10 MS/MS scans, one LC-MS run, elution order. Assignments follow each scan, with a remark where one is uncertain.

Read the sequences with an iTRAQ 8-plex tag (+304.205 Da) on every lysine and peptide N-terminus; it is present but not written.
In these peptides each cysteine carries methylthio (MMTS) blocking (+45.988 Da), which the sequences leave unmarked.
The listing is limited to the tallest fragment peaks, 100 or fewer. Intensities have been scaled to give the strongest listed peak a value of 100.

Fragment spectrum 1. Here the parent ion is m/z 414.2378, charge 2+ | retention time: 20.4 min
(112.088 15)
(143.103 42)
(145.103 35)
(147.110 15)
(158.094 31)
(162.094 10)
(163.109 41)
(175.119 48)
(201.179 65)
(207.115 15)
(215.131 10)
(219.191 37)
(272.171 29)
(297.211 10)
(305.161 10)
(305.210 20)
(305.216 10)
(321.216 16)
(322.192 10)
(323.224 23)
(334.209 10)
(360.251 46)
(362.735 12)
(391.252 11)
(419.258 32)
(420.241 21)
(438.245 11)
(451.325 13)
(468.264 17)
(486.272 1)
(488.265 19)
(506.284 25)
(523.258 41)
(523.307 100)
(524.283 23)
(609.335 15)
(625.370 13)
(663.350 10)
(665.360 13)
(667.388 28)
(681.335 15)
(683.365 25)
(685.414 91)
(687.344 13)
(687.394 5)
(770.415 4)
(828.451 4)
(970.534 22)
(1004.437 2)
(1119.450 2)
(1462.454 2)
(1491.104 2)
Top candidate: no reliable match
Measured neutral mass: 826.461 Da

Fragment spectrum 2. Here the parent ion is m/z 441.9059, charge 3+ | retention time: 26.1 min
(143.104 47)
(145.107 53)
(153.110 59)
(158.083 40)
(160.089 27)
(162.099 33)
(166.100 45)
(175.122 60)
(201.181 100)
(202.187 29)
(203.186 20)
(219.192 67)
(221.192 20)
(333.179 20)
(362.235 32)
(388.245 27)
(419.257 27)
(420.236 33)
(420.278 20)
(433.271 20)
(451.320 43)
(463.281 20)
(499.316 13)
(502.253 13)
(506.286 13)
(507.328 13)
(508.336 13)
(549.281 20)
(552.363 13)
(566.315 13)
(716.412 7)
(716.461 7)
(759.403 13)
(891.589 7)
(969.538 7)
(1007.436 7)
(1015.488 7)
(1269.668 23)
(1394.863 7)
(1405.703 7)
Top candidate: unidentified
Measured neutral mass: 1322.696 Da

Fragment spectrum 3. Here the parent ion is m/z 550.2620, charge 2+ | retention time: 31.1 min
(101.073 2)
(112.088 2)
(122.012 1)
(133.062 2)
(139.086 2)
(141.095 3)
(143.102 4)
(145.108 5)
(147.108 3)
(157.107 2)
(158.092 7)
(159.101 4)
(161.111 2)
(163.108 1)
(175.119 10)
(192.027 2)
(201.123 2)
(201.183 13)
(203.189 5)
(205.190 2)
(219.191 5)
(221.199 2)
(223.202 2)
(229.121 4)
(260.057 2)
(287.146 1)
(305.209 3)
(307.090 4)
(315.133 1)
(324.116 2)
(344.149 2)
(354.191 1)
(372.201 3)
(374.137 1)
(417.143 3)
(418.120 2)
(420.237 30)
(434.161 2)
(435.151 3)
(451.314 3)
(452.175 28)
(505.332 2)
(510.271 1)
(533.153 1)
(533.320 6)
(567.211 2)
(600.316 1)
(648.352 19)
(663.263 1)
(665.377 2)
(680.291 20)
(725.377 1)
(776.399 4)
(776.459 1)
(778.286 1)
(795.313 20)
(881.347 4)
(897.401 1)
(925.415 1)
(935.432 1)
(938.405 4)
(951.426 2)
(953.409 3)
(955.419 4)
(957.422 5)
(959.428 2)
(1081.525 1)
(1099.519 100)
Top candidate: no reliable match
Measured neutral mass: 1098.509 Da

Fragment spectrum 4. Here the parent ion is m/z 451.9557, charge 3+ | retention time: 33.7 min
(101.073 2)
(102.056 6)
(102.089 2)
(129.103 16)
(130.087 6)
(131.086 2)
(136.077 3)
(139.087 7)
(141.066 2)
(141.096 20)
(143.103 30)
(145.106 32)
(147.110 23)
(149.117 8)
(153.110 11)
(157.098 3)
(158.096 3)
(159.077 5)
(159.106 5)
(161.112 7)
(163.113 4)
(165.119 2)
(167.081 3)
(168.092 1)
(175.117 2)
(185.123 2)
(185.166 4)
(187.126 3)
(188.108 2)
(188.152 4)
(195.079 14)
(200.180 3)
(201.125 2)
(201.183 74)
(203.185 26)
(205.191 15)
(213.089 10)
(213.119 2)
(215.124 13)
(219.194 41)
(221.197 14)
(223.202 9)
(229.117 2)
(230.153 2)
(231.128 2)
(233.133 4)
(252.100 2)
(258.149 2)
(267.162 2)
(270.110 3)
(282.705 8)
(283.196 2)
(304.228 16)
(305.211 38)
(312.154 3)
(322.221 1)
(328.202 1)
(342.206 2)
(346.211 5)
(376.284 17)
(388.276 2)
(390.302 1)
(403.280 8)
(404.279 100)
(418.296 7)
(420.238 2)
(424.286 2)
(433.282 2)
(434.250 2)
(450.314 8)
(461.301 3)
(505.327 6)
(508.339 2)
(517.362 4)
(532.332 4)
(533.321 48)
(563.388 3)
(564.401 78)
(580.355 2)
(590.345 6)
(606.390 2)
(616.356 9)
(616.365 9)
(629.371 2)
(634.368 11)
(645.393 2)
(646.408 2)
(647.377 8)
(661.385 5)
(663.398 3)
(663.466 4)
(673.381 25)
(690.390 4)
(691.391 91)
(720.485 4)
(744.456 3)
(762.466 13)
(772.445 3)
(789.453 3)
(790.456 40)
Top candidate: no reliable match
Measured neutral mass: 1352.845 Da

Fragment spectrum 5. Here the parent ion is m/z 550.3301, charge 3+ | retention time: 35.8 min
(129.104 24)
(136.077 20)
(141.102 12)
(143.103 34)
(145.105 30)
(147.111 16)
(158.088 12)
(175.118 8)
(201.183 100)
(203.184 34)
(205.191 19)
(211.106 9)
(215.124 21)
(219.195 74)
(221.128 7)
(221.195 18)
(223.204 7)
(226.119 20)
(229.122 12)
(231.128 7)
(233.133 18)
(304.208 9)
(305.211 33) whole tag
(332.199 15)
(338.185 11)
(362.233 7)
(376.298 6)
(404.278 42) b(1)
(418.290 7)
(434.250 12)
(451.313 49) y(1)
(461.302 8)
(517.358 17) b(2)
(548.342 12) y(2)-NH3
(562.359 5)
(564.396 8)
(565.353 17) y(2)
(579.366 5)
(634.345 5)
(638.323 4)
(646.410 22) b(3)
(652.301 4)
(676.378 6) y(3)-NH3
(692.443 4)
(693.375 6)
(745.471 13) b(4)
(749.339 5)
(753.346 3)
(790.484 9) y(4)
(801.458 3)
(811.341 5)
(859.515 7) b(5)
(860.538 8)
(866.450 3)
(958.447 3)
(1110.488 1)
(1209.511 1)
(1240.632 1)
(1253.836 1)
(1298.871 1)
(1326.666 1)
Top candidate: VLEVNPQNK
Posterior probability: 0.90
Modified residues: only the fixed ones
Calculated monoisotopic mass: 1647.9769 Da
Measured neutral mass: 1647.968 Da

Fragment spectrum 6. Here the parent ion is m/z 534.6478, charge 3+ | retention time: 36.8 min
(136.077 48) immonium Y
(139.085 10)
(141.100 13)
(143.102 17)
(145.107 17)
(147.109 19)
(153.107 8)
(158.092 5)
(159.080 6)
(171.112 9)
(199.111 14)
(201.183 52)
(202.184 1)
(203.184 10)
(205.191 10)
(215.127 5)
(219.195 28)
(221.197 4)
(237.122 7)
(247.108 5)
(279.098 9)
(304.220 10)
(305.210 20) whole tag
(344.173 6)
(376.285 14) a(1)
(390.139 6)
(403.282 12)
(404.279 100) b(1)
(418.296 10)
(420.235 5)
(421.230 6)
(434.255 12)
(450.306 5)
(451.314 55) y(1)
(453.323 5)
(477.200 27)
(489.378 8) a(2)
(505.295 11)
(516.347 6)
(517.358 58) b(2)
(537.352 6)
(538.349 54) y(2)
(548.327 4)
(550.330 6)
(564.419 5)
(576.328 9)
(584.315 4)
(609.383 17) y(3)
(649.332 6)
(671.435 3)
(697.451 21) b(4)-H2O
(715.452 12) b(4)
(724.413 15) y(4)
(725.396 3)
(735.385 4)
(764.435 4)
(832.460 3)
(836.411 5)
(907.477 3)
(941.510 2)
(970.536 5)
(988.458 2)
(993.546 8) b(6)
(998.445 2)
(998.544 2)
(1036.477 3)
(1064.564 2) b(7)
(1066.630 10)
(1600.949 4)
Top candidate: VLPTYDASK
Posterior probability: 0.95
Modified residues: only the fixed ones
Calculated monoisotopic mass: 1600.9286 Da
Measured neutral mass: 1600.922 Da

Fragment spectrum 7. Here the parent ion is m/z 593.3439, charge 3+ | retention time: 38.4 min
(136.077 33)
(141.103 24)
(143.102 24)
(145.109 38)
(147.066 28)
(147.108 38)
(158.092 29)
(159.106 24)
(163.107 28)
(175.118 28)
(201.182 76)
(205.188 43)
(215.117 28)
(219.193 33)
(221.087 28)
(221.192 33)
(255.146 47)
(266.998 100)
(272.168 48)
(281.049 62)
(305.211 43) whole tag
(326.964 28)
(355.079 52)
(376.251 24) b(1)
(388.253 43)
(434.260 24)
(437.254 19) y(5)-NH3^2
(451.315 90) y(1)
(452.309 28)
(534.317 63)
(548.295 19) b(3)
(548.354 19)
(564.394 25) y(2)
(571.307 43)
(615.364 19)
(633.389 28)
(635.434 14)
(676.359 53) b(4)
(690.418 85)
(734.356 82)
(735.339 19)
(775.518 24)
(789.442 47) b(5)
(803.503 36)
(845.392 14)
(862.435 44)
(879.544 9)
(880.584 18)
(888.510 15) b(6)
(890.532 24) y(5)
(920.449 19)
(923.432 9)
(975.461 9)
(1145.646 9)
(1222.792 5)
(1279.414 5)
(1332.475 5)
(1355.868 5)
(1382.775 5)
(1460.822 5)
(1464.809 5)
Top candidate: AGDQLVPDNLK
Posterior probability: 0.85
Modified residues: only the fixed ones
Calculated monoisotopic mass: 1777.0195 Da
Measured neutral mass: 1777.010 Da

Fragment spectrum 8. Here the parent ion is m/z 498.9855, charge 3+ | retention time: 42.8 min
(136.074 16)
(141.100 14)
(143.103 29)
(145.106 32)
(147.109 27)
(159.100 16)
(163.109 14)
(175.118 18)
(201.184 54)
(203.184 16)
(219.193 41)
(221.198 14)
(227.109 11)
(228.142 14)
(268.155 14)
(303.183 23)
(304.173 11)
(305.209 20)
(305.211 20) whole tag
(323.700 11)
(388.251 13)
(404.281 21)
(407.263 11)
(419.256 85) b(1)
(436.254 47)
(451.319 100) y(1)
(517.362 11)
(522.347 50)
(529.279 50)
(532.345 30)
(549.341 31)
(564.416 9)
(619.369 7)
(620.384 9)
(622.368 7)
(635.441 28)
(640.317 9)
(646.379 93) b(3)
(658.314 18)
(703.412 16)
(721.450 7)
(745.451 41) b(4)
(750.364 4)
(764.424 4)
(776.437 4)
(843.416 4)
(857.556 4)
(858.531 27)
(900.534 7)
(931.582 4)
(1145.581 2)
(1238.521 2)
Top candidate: NVQVSLVK
Posterior probability: 0.45
Measured neutral mass: 1493.935 Da

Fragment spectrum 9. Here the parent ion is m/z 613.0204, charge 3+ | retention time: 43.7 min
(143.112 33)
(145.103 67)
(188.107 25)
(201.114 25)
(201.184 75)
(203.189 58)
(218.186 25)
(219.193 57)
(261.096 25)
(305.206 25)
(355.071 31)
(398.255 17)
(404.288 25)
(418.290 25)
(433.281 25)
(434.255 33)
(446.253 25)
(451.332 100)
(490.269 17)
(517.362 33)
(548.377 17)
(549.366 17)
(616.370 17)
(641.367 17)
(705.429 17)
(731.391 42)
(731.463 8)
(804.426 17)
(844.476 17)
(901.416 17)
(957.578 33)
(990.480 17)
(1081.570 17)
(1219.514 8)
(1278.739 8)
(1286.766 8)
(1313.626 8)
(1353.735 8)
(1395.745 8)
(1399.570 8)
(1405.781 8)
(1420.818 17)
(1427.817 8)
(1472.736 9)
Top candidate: no confident match
Measured neutral mass: 1836.039 Da

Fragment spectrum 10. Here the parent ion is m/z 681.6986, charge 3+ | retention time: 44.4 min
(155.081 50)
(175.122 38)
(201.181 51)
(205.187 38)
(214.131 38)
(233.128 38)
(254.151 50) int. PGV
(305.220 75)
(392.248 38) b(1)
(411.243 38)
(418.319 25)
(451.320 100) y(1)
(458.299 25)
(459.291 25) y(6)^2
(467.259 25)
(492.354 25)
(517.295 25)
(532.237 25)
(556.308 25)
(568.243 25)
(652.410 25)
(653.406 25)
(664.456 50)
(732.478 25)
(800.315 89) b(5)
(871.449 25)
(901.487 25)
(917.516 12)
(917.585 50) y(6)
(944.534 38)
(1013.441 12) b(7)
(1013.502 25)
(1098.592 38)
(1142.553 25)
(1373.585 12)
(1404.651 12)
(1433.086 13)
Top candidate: SSGCDVNLPGVNVK
Posterior probability: 0.75
Measured neutral mass: 2042.074 Da

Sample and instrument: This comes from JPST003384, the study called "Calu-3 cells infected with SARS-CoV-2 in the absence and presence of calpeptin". The sample analysed here came from Homo sapiens. Sample conditions: strain: Calu-3; material: cells. Digestion: trypsin. The spectra were recorded on TripleTOF 5600.